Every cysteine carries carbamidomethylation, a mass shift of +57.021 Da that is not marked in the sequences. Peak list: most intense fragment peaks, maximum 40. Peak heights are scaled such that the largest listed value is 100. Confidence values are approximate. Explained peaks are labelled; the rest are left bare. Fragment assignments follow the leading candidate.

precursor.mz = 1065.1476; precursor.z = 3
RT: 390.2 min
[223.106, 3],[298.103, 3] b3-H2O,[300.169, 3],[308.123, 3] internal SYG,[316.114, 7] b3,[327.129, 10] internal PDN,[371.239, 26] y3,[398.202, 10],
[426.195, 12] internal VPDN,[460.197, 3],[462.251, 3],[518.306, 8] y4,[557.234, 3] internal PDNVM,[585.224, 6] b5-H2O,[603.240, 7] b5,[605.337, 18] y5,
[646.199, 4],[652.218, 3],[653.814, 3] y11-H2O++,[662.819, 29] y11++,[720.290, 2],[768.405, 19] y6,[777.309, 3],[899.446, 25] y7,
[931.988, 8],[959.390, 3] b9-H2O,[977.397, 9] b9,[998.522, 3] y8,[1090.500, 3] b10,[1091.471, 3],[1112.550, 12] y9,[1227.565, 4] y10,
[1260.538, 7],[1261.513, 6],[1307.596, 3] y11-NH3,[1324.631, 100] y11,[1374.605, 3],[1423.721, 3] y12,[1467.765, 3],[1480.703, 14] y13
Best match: EGEWTSMGVISDGNSYGVPDNVMYSFPVR (firm, 99%)
Calculated monoisotopic mass: 3192.4169 Da
Precursor error: +1.3 ppm
Explained intensity: 84%
Cleavages seen: 15 of 28
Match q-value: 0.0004
Source protein: Malate dehydrogenase (TRIADDRAFT_63987, B3S0L5)
Position in protein: 314-342
Measured neutral mass: 3192.421 Da

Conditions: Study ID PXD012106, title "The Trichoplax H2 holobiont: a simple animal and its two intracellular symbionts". organism=Trichoplax sp. H2. Conditions of this sample: material: whole animals. For digestion, trypsin was used. The mass spectrometer used was Q Exactive, with HCD as the fragmentation method.